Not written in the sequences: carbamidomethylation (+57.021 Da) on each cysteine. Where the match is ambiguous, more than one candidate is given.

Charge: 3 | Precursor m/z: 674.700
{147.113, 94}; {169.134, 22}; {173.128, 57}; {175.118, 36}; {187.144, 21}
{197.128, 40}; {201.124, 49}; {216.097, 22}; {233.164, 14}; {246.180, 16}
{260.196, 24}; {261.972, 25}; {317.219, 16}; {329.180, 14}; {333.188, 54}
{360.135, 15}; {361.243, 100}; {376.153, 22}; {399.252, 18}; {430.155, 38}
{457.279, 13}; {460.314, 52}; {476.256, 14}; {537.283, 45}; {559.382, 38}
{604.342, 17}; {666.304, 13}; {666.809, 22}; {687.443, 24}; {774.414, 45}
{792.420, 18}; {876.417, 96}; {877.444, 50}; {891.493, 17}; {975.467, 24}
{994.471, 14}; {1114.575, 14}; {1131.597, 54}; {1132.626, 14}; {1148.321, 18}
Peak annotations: 147.113 = y1 | 173.128 = internal TV-CO | 201.124 = internal TV | 216.097 = internal SQ | 260.196 = y2 | 329.180 = internal SQI | 361.243 = y3 | 399.252 = y7-H2O^2+ | 457.279 = b4 | 460.314 = y4 | 559.382 = y5 | 604.342 = b5 | 687.443 = y6 | 774.414 = b7-H2O | 792.420 = b7 | 891.493 = b8 | 1114.575 = y10-NH3 | 1131.597 = y10
Proposed peptides:
1) KSQIFSTVSDNQQVVTIK | 0.99
Modified residues: none
Elemental formula: C88H148N24O30
Calculated monoisotopic mass: 2021.0793 Da
Share of listed intensity explained: 52%
Bond coverage: 10 of 17
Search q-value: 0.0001
Source protein: Endoplasmic reticulum chaperone BIP (TRIADDRAFT_63625, B3RNC0)
Protein positions: 448-465
Observed mass: 2021.078 Da

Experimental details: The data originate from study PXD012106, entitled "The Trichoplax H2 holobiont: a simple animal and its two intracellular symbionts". The sample material stems from Trichoplax sp. H2. Sample details: material: whole animals. Proteolysis: trypsin. For these measurements the instrument was Q Exactive and fragmentation was done by HCD.